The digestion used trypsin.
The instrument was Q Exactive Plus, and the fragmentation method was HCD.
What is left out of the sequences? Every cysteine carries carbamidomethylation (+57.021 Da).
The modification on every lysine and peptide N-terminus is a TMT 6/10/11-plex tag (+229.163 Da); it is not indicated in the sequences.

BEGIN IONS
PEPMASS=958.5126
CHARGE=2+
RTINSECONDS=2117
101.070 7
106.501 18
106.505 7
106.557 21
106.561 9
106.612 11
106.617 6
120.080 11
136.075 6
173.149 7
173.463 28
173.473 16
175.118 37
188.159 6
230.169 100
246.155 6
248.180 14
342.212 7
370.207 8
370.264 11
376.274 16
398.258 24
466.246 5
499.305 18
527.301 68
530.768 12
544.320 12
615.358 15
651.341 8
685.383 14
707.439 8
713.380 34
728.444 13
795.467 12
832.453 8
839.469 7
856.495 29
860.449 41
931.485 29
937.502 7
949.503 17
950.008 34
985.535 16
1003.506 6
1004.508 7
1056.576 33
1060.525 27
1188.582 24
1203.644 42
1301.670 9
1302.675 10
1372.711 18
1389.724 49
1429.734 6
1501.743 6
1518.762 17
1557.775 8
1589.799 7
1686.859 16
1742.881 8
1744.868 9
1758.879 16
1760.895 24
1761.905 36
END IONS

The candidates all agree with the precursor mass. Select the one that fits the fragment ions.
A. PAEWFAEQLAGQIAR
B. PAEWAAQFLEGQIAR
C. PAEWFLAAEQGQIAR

Option: A; peptide: PAEWFAEQLAGQIAR.

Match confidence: 0.99
Explained peaks: {"230.169": "intact tag", "527.301": "b3", "1389.724": "y12", "1203.644": "y11", "860.449": "b5", "175.118": "y1", "713.380": "b4", "950.008": "p-18^2 isotope", "1056.576": "y10", "931.485": "b6", "856.495": "y8", "1060.525": "b7", "398.258": "b2", "1188.582": "b8", "499.305": "a3", "1372.711": "b10", "949.503": "p-18^2", "1518.762": "y13", "985.535": "y9", "615.358": "y6", "685.383": "a4", "728.444": "y7", "544.320": "y5", "120.080": "immonium F", "370.264": "a2", "1302.675": "b9 isotope", "1301.670": "b9", "1557.775": "b12", "832.453": "a5", "370.207": "int. QLAG", "1589.799": "y14", "839.469": "y8-17", "342.212": "y3-17", "101.070": "immonium Q", "1429.734": "b11", "246.155": "y2", "1501.743": "y13-17"}